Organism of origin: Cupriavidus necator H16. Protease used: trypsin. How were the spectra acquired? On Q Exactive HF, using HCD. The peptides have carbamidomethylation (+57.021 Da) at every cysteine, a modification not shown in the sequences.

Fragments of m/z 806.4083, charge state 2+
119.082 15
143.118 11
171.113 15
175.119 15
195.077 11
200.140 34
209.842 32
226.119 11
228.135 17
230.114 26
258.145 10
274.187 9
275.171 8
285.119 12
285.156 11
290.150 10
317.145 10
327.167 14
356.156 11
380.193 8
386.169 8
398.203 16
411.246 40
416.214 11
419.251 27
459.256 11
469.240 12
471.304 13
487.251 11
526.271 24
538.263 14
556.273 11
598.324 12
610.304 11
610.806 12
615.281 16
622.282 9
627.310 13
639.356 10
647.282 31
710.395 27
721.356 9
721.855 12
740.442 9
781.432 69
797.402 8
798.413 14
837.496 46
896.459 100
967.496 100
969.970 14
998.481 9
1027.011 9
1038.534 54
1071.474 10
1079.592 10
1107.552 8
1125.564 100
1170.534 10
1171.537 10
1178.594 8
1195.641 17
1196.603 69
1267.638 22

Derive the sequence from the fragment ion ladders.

Precursor at m/z 806.4083 and 2+, hence neutral mass 1610.802 Da.

y ions read from the C-terminal end; the starting point is water plus a proton (19.018):
y1 175.119: +156.101 = R
y2 274.187: +99.068 = V
y3 411.246: +137.059 = H
y4 526.271: +115.025 = D
y5 639.356: +113.085 = L/I
y6 710.395: +71.039 = A
y7 781.432: +71.037 = A
y8 896.459: +115.027 = maybe D
y9 967.496: +71.037 = A
y10 1038.534: +71.038 = A
y11 1125.564: +87.030 = S
y12 1196.603: +71.039 = A
y13 1267.638: +71.035 = A
Last y ion to whole peptide (MH+): 344.17 = a gap, not read here

Series: b; read from: N-terminus; start: a proton (1.007):
b2 171.113: +170.106 = maybe A + V, or G + L/I; order not shown
b3 258.145: +87.032 = S
b5 416.214: +158.069 = maybe A + S, or G + T; order not shown
b6 487.251: +71.037 = A

From b 258.145, y 1267.638 and the neutral mass: 87.03 = S

Sequence with mass gaps: [170.106]SSAASAA[115.027]AALDHVR. I and L are not distinguished.

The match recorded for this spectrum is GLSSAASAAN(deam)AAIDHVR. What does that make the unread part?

170.106: GL, 170.106 by calculation
115.027: N(deam), 115.027 by calculation
Calculated mass 1610.801 Da; observed 1610.802 Da.

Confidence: near certain, 99%
Fragment annotation:
* 143.118 = a2
* 171.113 = b2
* 175.119 = y1
* 230.114 = int SAA
* 258.145 = b3
* 274.187 = y2
* 317.145 = int SSAA
* 327.167 = b4-H2O
* 398.203 = b5-H2O
* 411.246 = y3
* 416.214 = b5
* 459.256 = a6
* 469.240 = b6-H2O
* 487.251 = b6
* 526.271 = y4
* 556.273 = b7-H2O
* 627.310 = b8-H2O
* 639.356 = y5
* 710.395 = y6
* 721.356 = y15^2
* 721.855 = y15^2+i
* 781.432 = y7
* 797.402 = prec-H2O^2
* 896.459 = y8
* 967.496 = y9
* 1038.534 = y10
* 1107.552 = y11-H2O
* 1125.564 = y11
* 1178.594 = y12-H2O
* 1196.603 = y12
* 1267.638 = y13